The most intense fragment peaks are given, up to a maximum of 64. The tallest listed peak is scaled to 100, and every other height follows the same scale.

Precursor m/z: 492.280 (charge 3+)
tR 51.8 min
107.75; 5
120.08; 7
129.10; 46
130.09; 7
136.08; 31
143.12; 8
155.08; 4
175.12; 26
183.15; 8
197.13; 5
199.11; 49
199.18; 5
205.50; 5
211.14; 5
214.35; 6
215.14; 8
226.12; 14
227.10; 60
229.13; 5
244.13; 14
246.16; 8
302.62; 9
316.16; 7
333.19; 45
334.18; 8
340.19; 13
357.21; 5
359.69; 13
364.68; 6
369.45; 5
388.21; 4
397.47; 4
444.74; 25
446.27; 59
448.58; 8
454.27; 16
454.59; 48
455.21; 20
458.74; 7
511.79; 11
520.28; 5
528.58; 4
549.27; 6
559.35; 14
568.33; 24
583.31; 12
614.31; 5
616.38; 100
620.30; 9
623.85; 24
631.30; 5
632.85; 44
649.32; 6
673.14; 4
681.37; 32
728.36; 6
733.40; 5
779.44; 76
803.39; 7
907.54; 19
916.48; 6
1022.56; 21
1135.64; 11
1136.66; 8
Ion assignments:
| m/z | ion |
|---|---|
| 175.12 | y(1) |
| 246.16 | y(2) |
| 333.19 | y(3) |
| 446.27 | y(4) |
| 616.38 | y(6) |
| 779.44 | y(7) |
| 907.54 | y(8) |
| 454.27 | y(8) 2+ |
| 1022.56 | y(9) |
| 511.79 | y(9) 2+ |
| 1135.64 | y(10) |
| 568.33 | y(10) 2+ |
| 632.85 | y(11) 2+ |
| 681.37 | y(12) 2+ |
| 454.59 | y(12) 3+ |
| 211.14 | b(2) |
| 340.19 | b(3) |
| 916.48 | b(8) |
| 458.74 | b(8) 2+ |
| 229.13 | y(2)-NH3 |
| 316.16 | y(3)-NH3 |
| 623.85 | y(11)-H2O 2+ |
| 183.15 | a(2) |
| 199.11 | int(PE-CO) |
| 227.10 | int(PE) |
| 244.13 | int(DK) |
| 455.21 | int(PELD) |
| 583.31 | int(PELDK) |
| 136.08 | imm Y |
Proposed peptide: IPELDKYGIISAR
Confidence: very high, 99%
Monoisotopic mass: 1473.8191 Da; Matched intensity: 73%; Backbone bonds with an ion: 12 of 12; Taxon: Aspergillus brasiliensis; Neutral mass: 1473.818 Da; Specificity: one end was not made by the enzyme; Order not shown by the fragments: none

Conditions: The sample was obtained from Aspergillus brasiliensis CBS 101740. The sample was digested using trypsin. For these measurements the instrument was Q Exactive HF.